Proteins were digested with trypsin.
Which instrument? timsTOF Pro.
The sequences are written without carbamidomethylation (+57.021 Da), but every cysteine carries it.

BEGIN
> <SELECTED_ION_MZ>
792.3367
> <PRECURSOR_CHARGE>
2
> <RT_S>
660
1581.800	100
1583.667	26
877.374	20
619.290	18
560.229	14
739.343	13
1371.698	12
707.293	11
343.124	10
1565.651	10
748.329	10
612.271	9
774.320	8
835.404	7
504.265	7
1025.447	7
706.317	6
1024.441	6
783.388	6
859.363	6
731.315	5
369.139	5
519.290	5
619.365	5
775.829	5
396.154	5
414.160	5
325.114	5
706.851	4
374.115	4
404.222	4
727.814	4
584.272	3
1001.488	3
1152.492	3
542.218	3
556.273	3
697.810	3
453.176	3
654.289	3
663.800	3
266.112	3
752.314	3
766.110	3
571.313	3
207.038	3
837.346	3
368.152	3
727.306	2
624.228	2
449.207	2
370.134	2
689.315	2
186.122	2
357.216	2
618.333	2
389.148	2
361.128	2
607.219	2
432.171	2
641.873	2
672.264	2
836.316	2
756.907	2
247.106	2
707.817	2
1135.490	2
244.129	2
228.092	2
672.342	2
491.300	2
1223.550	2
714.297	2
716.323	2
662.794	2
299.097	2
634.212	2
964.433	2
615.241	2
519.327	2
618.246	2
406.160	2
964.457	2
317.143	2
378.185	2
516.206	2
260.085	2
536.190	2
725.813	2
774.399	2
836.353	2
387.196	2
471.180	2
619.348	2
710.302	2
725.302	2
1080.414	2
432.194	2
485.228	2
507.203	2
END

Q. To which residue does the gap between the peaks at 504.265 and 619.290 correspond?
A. The observed gap, 115.025, agrees with the residue mass of aspartate (D), 115.027.

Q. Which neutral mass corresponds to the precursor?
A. In daltons, 1582.659, from (m/z − 1.00728) × 2.

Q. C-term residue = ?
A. Lysine, written K.

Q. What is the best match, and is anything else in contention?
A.
1) DGSTAQFEEDEEVK (99%)

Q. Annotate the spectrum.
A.
prec 1583.667
y7 877.374
y5 619.290
b6 560.229
b7 707.293
b4-H2O 343.124
y6 748.329
y10²⁺ 612.271
y4 504.265
y8+i 1025.447
y12²⁺ 706.317
y8 1024.441
y7-H2O 859.363
y6-NH3 731.315
b5-H2O 414.160
int. EED 374.115
y9 1152.492
b6-H2O 542.218
y12-NH3²⁺ 697.810
y11-NH3²⁺ 654.289
y3-H2O 357.216
b4 361.128
b5 432.171
y9-NH3 1135.490
y10 1223.550
y11²⁺ 662.794
int. FEE 406.160
int. GSTA 317.143
b3 260.085
y13-H2O²⁺ 725.813
b8 836.353
b10 1080.414

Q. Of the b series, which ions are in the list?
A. b3, b4, b5, b6, b7, b8 and b10.

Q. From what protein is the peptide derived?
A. Endoplasmic reticulum membrane protein complex subunit 10 (EMC10, Q12025), residues 151 to 164.